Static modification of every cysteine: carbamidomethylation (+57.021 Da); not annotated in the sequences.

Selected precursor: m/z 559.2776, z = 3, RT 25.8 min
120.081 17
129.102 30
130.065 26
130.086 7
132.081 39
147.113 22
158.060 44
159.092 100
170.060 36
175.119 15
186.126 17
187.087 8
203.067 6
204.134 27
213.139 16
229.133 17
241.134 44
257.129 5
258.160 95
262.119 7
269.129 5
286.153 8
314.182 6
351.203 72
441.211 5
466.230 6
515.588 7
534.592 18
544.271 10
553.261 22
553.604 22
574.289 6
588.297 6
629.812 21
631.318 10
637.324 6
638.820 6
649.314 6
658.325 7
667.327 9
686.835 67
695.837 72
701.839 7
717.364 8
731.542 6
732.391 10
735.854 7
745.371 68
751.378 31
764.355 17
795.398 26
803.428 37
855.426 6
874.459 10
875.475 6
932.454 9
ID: WVESK(gg)HK(gg)SDFGK - very likely
Elemental formula: C74H110N22O23
Mass error: -0.3 ppm
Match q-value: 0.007
Protein: Calreticulin (Calr, P14211)
Organism: Mus musculus
Precursor neutral mass: 1674.811 Da
Residues whose order the peaks leave open: S4-K5
Ions assigned:
159.092: immonium W
258.160: a2
695.837: y10(2+)
351.203: y3
745.371: y11(2+)
686.835: y10-H2O(2+)
129.102: y1-H2O
204.134: y2
795.398: y6
553.604: precursor-NH3(3+)
147.113: y1
553.261: y5
120.081: immonium F
631.318: y9(2+)
932.454: y7
286.153: b2
130.086: y1-NH3
466.230: y4
203.067: internal SD
441.211: b6(2+)

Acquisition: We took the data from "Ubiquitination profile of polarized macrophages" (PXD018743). Taxon: Mus musculus. Conditions of this sample: material: macrophages; treatment: lipopolysaccharide; extract: K-ε-GG ubiquitin remnant peptide enrichment. enzyme=trypsin. For these measurements the instrument was Q Exactive and fragmentation was done by HCD.